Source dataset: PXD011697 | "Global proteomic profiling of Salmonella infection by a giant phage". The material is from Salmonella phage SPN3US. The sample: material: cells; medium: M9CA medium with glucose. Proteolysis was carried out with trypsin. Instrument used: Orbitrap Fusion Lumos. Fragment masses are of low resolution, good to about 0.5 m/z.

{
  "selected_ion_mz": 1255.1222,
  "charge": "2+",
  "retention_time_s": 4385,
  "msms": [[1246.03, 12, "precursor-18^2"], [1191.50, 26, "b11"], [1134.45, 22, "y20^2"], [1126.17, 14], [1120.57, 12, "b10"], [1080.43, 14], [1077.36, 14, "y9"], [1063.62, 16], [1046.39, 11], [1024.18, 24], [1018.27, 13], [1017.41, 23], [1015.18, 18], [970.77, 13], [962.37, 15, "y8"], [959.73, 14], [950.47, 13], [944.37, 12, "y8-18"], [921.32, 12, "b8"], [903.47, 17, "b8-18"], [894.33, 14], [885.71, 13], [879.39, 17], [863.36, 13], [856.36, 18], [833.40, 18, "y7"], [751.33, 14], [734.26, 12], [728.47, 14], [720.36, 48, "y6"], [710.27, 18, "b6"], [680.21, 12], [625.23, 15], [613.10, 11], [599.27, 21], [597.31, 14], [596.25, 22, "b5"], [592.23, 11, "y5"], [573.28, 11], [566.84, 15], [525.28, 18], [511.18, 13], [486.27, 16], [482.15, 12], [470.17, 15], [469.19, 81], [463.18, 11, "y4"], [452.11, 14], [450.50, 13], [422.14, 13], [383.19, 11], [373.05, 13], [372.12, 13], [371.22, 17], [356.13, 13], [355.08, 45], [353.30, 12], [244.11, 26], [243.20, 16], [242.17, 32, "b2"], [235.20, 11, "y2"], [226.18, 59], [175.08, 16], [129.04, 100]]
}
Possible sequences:
1. LKPQENPNAQAIQDELKEIDSE	0.99
Matched intensity: 25%
Cleavages seen: 13 of 21
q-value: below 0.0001
Precursor neutral mass: 2508.230 Da
Residues the ladder does not order: L1-K2, P3-E5, P7-N8, A9-Q10, I12-Q13, I19-D20, S21-E22